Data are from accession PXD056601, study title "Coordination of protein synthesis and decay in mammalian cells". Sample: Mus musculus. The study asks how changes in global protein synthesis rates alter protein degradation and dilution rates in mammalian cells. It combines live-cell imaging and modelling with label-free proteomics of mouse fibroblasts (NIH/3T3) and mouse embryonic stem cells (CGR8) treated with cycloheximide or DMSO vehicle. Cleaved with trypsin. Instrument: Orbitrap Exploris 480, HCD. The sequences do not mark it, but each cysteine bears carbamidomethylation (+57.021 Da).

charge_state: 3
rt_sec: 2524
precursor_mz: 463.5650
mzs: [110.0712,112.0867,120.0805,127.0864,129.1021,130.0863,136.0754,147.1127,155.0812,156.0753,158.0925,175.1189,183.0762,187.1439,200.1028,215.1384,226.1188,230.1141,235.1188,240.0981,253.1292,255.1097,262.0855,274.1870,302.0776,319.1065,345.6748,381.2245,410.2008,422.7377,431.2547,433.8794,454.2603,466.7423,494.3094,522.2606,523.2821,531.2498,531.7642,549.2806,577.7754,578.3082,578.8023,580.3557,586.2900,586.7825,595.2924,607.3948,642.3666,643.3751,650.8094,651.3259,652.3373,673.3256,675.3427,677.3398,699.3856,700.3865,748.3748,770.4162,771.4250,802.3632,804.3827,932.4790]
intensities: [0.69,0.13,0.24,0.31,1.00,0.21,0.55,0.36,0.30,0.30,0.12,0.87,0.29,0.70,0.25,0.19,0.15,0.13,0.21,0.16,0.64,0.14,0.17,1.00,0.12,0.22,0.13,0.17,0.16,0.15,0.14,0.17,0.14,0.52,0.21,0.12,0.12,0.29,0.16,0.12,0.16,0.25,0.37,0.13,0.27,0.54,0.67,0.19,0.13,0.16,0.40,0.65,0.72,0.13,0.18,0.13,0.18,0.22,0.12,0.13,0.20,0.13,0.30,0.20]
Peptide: AQQELEEQ[Deamidated]TRR
Conf.: probable
Not ruled out: none found
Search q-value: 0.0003
Protein's organism: Mus musculus
Peak assignments:
m/z 175.1189: y1
m/z 595.2924: y9++
m/z 586.7825: y9-NH3++
m/z 466.7423: y7++
m/z 650.8094: y10-NH3++
m/z 183.0762: b2-NH3
m/z 586.2900: y9-H2O++
m/z 200.1028: b2
m/z 932.4790: y7
m/z 410.2008: y6++
m/z 673.3256: y5-NH3
m/z 112.0867: Imm-R-NH3
m/z 802.3632: y6-NH3
m/z 158.0925: y1-NH3
m/z 522.2606: y8-H2O++